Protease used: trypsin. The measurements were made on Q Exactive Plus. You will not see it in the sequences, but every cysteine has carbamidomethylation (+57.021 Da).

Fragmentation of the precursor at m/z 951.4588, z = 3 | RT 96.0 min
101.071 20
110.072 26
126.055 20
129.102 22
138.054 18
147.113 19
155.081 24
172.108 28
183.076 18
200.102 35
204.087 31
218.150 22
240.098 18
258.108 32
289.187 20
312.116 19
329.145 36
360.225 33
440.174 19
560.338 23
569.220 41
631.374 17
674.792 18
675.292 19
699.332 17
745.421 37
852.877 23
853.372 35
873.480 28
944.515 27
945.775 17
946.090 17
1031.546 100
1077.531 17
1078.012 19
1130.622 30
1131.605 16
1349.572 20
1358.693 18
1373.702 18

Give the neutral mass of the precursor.
Take the m/z, subtract 1.00728, multiply what remains by 3, and you get 2851.355 Da.

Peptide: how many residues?
It contains 27 residues.

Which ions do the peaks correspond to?
101.071: a1
110.072: imm. H
129.102: y1-H2O
147.113: y1
172.108: a2
183.076: b2-NH3
200.102: b2
218.150: y2
240.098: int EQ-H2O
258.108: int EQ
289.187: y3
312.116: b3-NH3
329.145: b3
360.225: y4
440.174: b4-NH3
560.338: y6
569.220: b5-NH3
631.374: y7
674.792: b12-H2O++
675.292: b12-NH3++
699.332: b6
745.421: y8
852.877: b15-H2O++
853.372: b15-NH3++
873.480: y9
944.515: y10
945.775: precursor-NH3+++
1031.546: y11
1077.531: y21++
1130.622: y12
1349.572: b12-NH3
1373.702: y14

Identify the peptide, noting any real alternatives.
QAEQELSDAHEQLNEVSAQNASIAAAK (confident, 99%)

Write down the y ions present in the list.
y1, y2, y3, y4, y6, y7, y8, y9, y10, y11, y12, y14 and y21.

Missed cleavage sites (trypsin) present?
There are none.